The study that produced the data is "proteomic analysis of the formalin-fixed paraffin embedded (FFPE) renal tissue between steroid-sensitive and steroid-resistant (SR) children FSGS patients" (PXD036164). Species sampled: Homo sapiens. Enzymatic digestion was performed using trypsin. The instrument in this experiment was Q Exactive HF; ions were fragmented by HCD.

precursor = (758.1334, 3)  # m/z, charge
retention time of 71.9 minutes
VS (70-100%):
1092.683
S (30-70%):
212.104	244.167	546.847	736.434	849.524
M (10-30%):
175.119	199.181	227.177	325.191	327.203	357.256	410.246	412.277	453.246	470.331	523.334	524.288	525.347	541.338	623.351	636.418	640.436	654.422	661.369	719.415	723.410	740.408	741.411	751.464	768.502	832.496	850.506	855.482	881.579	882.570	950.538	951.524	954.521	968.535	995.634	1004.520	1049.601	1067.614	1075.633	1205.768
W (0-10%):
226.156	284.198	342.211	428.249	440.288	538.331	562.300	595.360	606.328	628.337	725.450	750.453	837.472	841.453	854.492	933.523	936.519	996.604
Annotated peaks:
| m/z | ion |
|---|---|
| 244.167 | y(2) |
| 357.256 | y(3) |
| 470.331 | y(4) |
| 640.436 | y(6) |
| 768.502 | y(7) |
| 881.579 | y(8) |
| 995.634 | y(9) |
| 1092.683 | y(10) |
| 546.847 | y(10)++ |
| 1205.768 | y(11) |
| 227.177 | b(2) |
| 284.198 | b(3) |
| 440.288 | b(5) |
| 541.338 | b(6) |
| 654.422 | b(7) |
| 725.450 | b(8) |
| 854.492 | b(9) |
| 968.535 | b(11) |
| 1067.614 | b(12) |
| 226.156 | y(2)-H2O |
| 751.464 | y(7)-NH3 |
| 538.331 | y(10)-NH3++ |
| 523.334 | b(6)-H2O |
| 636.418 | b(7)-H2O |
| 837.472 | b(9)-NH3 |
| 950.538 | b(11)-H2O |
| 951.524 | b(11)-NH3 |
| 1049.601 | b(12)-H2O |
| 199.181 | a(2) |
| 212.104 | int(PN) |
| 325.191 | int(LPN) |
| 327.203 | int(LGGV) |
| 453.246 | int(PNIQ) |
| 524.288 | int(PNIQA) |
| 623.351 | int(PNIQAV) |
Peptide: LLGGVTIAQ[Deamidated]GGVLPNIQAVLLPK
Reliability: firm
PTMs: deamidation on Q9; Molecular formula: C105H182N26O29; Calculated monoisotopic mass: 2271.3566 Da; Precursor mass error: +9.6 ppm; Bonds covered: 17 of 22; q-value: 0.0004; Order not fixed by the main ion series: G4-V5, A18-V19, P22-K23